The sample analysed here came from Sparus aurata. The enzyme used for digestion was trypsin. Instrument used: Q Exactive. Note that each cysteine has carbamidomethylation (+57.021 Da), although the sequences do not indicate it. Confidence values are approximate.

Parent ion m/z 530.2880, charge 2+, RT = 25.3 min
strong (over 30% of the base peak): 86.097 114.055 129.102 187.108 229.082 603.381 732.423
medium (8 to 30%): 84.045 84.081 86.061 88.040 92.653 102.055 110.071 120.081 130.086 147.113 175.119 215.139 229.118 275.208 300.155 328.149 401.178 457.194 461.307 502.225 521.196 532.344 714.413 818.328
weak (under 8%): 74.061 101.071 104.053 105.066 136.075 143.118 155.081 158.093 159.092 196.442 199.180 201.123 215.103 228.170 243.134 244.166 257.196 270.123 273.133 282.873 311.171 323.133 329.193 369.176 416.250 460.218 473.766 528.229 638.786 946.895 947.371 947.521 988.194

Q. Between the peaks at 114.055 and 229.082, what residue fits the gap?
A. Measured gap 115.027 versus residue mass 115.027: a match to aspartate (D).

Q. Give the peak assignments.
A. 147.113 (y1), 275.208 (y2), 461.307 (y4), 532.344 (y5), 603.381 (y6), 732.423 (y7), 416.250 (y8^2+), 473.766 (y9^2+), 114.055 (b1), 229.082 (b2), 328.149 (b3), 457.194 (b4), 528.229 (b5), 129.102 (y1-18), 130.086 (y1-17), 257.196 (y2-18), 714.413 (y7-18), 86.061 (a1), 300.155 (a3), 84.045 (imm. E-18), 84.081 (imm. K-17), 88.040 (imm. D), 102.055 (imm. E)

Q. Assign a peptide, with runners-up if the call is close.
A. (ac)-ADVEAASVKK
Confidence: 99%
Also possible: none found

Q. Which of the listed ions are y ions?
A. y1, y2, y4, y5, y6, y7, y8 and y9.

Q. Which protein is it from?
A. H/ACA ribonucleoprotein complex subunit DKC1 (dkc1, A0A671YNC4), residues 2 to 11.

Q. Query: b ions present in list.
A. b1, b2, b3, b4 and b5.